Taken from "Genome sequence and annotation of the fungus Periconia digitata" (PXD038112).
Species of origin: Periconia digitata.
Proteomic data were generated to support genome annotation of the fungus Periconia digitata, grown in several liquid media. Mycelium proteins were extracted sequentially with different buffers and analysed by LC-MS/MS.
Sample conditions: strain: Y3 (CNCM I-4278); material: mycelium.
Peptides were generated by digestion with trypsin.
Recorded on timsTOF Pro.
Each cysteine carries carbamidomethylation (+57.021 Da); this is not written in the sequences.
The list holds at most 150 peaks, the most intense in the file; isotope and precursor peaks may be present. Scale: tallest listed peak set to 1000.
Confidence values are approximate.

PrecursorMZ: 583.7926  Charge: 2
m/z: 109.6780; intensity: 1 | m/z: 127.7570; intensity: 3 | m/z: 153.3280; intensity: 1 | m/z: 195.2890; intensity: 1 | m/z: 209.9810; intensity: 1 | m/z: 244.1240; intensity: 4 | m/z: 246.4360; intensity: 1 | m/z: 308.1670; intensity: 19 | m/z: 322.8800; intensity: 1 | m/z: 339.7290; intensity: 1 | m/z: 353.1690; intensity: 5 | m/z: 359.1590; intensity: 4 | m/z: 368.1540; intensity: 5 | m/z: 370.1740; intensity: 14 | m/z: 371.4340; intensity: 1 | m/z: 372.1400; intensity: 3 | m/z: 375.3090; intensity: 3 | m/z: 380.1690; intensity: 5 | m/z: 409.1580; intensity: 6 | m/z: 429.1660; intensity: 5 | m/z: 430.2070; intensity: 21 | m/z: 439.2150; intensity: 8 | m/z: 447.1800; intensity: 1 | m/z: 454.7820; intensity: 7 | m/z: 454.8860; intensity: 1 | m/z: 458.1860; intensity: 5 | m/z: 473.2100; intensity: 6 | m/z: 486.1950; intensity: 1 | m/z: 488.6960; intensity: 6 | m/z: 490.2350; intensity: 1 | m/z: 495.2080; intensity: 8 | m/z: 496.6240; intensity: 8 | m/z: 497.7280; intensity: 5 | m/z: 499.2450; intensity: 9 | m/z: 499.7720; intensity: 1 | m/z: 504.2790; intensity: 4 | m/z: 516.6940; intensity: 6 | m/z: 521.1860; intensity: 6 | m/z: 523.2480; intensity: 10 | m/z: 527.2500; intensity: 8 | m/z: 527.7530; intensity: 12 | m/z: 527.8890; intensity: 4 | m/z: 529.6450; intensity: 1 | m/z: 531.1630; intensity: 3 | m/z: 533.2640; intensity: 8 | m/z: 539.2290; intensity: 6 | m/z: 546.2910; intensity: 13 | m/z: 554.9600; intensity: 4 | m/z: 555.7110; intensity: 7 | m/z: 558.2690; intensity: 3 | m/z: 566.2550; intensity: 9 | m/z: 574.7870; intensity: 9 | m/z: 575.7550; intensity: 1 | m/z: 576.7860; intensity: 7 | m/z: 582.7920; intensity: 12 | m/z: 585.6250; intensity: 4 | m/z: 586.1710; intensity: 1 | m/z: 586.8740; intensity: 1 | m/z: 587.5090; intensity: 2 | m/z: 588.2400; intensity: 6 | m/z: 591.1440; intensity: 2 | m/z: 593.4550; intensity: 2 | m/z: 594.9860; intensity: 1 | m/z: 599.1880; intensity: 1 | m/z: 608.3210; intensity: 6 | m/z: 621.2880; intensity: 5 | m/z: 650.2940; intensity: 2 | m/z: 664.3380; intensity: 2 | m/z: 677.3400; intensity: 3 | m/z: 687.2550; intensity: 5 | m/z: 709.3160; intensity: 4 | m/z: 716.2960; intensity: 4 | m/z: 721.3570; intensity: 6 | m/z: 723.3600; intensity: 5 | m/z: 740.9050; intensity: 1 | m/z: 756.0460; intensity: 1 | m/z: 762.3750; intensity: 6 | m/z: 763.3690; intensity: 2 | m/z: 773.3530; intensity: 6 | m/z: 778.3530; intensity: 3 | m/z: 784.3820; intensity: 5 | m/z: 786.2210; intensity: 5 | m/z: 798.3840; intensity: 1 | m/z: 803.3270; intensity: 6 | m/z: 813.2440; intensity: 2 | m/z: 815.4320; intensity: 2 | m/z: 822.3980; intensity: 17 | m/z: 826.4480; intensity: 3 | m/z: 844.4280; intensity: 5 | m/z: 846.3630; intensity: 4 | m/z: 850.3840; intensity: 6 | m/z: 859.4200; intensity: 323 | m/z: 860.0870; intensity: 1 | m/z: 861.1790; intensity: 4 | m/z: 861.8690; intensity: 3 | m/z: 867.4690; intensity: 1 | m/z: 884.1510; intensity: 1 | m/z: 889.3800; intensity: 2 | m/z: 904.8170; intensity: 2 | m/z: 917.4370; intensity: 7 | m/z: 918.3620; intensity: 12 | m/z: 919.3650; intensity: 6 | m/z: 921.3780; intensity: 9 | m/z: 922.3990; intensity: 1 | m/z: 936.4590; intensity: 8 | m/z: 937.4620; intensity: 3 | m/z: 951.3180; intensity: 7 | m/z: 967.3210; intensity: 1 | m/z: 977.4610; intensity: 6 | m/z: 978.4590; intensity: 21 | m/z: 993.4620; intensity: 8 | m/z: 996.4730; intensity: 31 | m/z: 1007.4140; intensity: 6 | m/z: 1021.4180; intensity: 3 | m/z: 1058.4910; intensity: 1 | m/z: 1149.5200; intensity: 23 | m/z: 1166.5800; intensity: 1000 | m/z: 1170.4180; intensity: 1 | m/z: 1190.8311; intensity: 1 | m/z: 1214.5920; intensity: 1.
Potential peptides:
#1 IGHPSEAATAGR (moderate)
Observed mass: 1165.571 Da
Fragment matches:
308.17  b3
359.16  internal SEAA
490.24  y10-NH3(2+)
527.25  y11(2+)
546.29  y6
574.79  p-H2O(2+)
621.29  b6
762.38  y8
763.37  b8
859.42  y9
917.44  b10-H2O
978.46  y10-H2O
996.47  y10